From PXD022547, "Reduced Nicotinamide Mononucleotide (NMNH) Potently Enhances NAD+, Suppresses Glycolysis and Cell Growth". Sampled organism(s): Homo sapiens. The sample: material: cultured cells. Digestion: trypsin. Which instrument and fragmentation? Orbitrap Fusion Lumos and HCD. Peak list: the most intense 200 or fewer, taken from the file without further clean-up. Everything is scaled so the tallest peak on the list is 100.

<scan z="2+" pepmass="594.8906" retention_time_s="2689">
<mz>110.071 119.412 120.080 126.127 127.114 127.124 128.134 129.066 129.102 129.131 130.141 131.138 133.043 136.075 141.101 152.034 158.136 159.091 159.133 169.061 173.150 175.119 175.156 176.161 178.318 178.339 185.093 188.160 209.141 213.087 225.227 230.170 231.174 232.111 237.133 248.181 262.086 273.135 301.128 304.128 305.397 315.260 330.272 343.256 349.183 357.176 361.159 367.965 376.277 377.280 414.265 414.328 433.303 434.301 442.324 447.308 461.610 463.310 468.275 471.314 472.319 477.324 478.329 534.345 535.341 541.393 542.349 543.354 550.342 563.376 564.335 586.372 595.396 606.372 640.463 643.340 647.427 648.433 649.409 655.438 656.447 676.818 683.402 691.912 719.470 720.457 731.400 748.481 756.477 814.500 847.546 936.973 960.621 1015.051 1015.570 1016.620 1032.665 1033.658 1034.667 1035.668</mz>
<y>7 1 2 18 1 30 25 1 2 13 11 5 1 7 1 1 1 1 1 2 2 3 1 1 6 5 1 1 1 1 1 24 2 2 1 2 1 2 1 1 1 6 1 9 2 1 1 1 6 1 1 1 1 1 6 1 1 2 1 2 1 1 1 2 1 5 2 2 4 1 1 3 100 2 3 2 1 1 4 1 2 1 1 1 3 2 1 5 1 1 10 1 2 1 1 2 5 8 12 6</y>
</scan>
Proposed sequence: (+229.16)-IQAITGK(+229.16)
Match confidence: 50%
Runners-up: (+229.16)-LQALTGK(+229.16), 50%
The sequence fits with Ile and with Leu.
Annotation for the leading candidate: reporter ion at 126.127 | reporter ion at 127.124 | reporter ion at 128.134 | reporter ion at 129.131 | reporter ion at 130.141 | reporter ion at 131.138 | whole tag at 230.170 | whole tag isotope at 231.174 | a1 at 315.260 | b1 at 343.256 | y1 at 376.277 | y1 isotope at 377.280 | y2 at 433.303 | b2 at 471.314 | y3 at 534.345 | b3 at 542.349 | prec-NH3^2+ at 586.372 | y4 at 647.427 | y4 isotope at 648.433 | b4 at 655.438 | b5 at 756.477